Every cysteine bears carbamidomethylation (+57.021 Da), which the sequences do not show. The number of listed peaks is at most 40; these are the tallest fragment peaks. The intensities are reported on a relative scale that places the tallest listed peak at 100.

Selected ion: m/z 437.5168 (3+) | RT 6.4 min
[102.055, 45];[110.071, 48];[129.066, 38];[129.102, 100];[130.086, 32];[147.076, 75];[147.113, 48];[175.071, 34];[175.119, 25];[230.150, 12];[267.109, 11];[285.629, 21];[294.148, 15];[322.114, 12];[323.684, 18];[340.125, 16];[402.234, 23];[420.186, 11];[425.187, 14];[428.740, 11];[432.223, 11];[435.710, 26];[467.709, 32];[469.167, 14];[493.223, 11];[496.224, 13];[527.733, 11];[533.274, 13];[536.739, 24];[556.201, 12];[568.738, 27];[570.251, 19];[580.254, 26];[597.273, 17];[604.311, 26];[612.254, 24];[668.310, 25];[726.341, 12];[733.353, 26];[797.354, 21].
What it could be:
  SSSDHEATAMM[Oxidation]K [strong, 95%]
  SSSDHEATAM[Oxidation]MK [very weak, 5%]
Localization is not certain.
Mods: oxidation on M11
Precursor error: +0.5 ppm
Share of listed intensity explained: 78%
Source protein: Outer mitochondrial transmembrane helix translocase (ATAD1, Q8NBU5)
Measured neutral mass: 1309.529 Da
Residues whose order the peaks leave open: S3-D4
Annotated peaks for the leading candidate: y1 +K (147.113), y2 +M[Oxidation] (294.148), y3 +M (425.187), y4 +A (496.224), y5 +T (597.273), y6 +A (668.310), y7 +E (797.354), y8++ +H (467.709), y10++ +SD (568.738), y11++ +S (612.254), b2 +SS (175.071), y1-H2O (129.102), y1-NH3 (130.086), y2-CH4SO (230.150), y5-CH4SO (533.274), y6-CH4SO (604.311), y7-CH4SO (733.353), y8-CH4SO++ (435.710), y10-CH4SO++ (536.739), y11-CH4SO++ (580.254), a2 (147.076), internal HE (267.109), internal SDH-H2O (322.114), internal SDH (340.125), internal SDHE (469.167), imm(E) (102.055), imm(H) (110.071)

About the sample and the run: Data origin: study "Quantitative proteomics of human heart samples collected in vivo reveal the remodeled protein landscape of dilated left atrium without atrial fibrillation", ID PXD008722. This sample is of Homo sapiens origin. Sample details: material: right atrium biopsy; clinical group: mitral valve regurgitation; fraction: 10. Protease: trypsin. The peptide ions were fragmented by HCD; the mass spectrometer was Q Exactive.